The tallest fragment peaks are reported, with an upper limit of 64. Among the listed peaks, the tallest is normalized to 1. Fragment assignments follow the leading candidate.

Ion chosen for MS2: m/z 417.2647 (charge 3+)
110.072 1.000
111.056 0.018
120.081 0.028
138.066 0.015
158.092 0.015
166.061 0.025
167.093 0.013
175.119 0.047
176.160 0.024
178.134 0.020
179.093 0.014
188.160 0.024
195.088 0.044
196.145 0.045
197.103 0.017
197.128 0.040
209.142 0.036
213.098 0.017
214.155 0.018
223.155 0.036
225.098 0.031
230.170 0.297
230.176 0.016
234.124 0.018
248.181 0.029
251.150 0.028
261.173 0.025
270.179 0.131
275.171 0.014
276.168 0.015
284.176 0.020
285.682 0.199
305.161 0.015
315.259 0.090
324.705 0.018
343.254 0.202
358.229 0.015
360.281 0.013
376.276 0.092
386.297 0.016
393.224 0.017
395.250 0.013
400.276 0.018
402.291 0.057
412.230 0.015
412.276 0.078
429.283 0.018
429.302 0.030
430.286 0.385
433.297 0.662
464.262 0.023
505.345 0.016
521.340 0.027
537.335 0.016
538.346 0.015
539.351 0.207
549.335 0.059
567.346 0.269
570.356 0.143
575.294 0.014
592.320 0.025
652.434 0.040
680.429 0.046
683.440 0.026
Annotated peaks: 110.072 = imm(H) | 167.093 = int HG-CO | 195.088 = int HG | 197.103 = int SH-CO | 223.155 = int HL-CO | 225.098 = int SH | 230.170 = cleaved tag | 251.150 = int HL | 275.171 = b3-H2O++ | 284.176 = b3++ | 285.682 = y3++ | 315.259 = a1+ | 343.254 = b1+ | 376.276 = y1+ | 402.291 = a2+ | 412.276 = b2-H2O+ | 430.286 = b2+ | 433.297 = y2+ | 539.351 = a3+ | 549.335 = b3-H2O+ | 567.346 = b3+ | 570.356 = y3+ | 652.434 = a4+ | 680.429 = b4+ | 683.440 = y4+
Proposed peptide: (tmt)-LSHLHGK(tmt)
Certainty: firm, 99%
Modified residues: a TMT 6/10/11-plex tag on the N-terminus and a TMT 6/10/11-plex tag on K7
Chemical formula: C51[13C]8H98N14[15N]2O13
Calculated mass: 1248.7708 Da
Precursor error: +1.1 ppm
Explained intensity: 81%
Cleavages seen: 6 of 6
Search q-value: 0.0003
Species: Homo sapiens
Observed mass: 1248.772 Da

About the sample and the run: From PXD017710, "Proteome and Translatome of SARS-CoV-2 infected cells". This sample is of Homo sapiens origin. Conditions of this sample: run type: fraction series; material: cells; fraction: 8. Digestion was done with trypsin. Data were collected with HCD fragmentation on Q Exactive HF.